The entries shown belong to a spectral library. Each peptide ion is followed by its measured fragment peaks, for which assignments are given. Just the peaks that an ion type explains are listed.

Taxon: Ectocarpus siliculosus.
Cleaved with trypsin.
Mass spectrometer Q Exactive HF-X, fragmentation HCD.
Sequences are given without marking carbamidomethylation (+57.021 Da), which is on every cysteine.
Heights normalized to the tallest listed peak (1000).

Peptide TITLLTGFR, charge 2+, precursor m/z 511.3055
74.0608: 149 a1
86.0971: 552 immonium L/I
120.0811: 844 immonium F
175.1189: 130 y1
187.1444: 1000 a2
215.1388: 271 b2
480.2601: 89 y4
593.3432: 134 y5
807.4759: 400 y7
Certainty: high, 95%

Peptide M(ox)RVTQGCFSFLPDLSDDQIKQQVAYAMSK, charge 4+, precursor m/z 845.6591
234.1443: 112 y2
326.1720: 63 int. LPD
365.1854: 85 y3
436.2222: 108 y4
533.2324: 223 b9-H2O++
542.2398: 133 b9++
599.2836: 115 y5
632.3220: 95 b5
643.2544: 87 int. PDLSDD
670.3204: 146 y6
679.6682: 144 y18+++
689.3379: 91 b6
849.3678: 171 b7
912.9589: 121 y16++
970.4683: 91 y17++
996.4277: 82 b8
1010.4945: 123 y18-NH3++
1019.0008: 1000 y18++
1025.5114: 90 y9
1065.4563: 159 b9-H2O
1075.5422: 127 y19++
1083.4677: 109 b9
1149.0834: 64 y20++
1153.6030: 116 y10
1166.5408: 63 b10-CH4SO
1230.5421: 209 b10
1343.6290: 139 b11
Certainty: very high, 99%

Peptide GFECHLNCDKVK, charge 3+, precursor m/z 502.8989
110.0718: 306 immonium H
120.0812: 1000 immonium F
129.1026: 722 y1-H2O
130.0865: 123 y1-NH3
147.1128: 224 y1
177.1025: 957 a2
205.0979: 119 b2
246.1811: 83 y2
507.2640: 145 y8++
587.2762: 152 y9++
642.7955: 207 y10-H2O++
651.7990: 170 y10++
726.3071: 160 b6-H2O
763.3757: 106 y6
876.4656: 97 y7
Certainty: very high, 99%

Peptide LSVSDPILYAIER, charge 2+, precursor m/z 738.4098
102.0554: 39 immonium E
136.0757: 169 immonium Y
159.1127: 114 int. SV-CO
169.0976: 32 int. SV-H2O
173.1284: 157 a2
175.1192: 170 y1
183.1128: 109 b2-H2O
183.1492: 79 int. PI-CO
187.1078: 169 int. SV
201.1234: 342 b2
211.1440: 60 int. PI
274.1405: 37 int. SVS
282.1812: 263 b3-H2O
284.1235: 74 int. VSD-H2O
300.1918: 46 b3
302.1357: 61 int. VSD
304.1615: 35 y2
324.2272: 33 int. PIL
369.2130: 42 b4-H2O
387.2243: 38 b4
389.1668: 59 int. SVSD
417.2473: 47 y3
484.2409: 77 b5-H2O
487.7917: 115 y8++
488.2872: 198 y4
502.2490: 62 b5
651.3463: 226 y5
764.4319: 215 y6
877.5158: 79 y7
957.5367: 70 y8-NH3
974.5668: 1000 y8
1089.5938: 213 y9
1176.6250: 405 y10
1275.7039: 74 y11
Certainty: very high, 99%